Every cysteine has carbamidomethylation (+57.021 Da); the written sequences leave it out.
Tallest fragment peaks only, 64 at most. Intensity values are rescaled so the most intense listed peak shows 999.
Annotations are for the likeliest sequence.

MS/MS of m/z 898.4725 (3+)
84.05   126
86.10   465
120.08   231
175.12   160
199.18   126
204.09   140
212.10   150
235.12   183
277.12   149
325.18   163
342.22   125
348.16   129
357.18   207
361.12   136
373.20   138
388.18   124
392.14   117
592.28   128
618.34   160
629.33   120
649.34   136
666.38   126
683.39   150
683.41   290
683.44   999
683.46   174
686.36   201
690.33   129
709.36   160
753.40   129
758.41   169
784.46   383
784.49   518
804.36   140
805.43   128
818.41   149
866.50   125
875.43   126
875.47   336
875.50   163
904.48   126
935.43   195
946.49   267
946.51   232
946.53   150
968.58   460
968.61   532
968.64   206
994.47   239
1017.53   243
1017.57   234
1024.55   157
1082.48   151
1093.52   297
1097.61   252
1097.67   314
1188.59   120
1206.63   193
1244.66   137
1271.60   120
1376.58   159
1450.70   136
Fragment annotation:
Imm-L/I 86.10
Imm-F 120.08
y1+ 175.12
a2+ 199.18
PNL internal 325.18
y6++ 342.22
DFE internal 392.14
b6-NH3+ 629.33
y6-NH3+ 666.38
y6+ 683.41
b7-NH3+ 686.36
y7+ 784.46
y9+ 968.58
b10+ 1093.52
y10+ 1097.61
b11-H2O+ 1188.59
Matches:
1) ILGNTFGMCVLQDFEALTPNLLAR, probability 0.90
Molecular formula: C120H193N31O35S2; Monoisotopic mass: 2692.3717 Da; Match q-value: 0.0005; Protein: RNA cytidine acetyltransferase (NAT10, Q9H0A0); Residues: 113-136; Order not fixed by the main ion series: I1-V10, L11-F14, A16-L17, P19-A23

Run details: The sample comes from Homo sapiens. iPSC (585A1) protein digest analysed without prefractionation on a 2-m monolithic silica C18 capillary column, TripleTOF 5600; searched with ProteinPilot, X!Tandem and Comet against UniProt/Swiss-Prot human, 1% FDR. Sample details: strain: 585A1 induced pluripotent stem cell line; material: cells. The protease here was trypsin. Source instrument: TripleTOF 5600.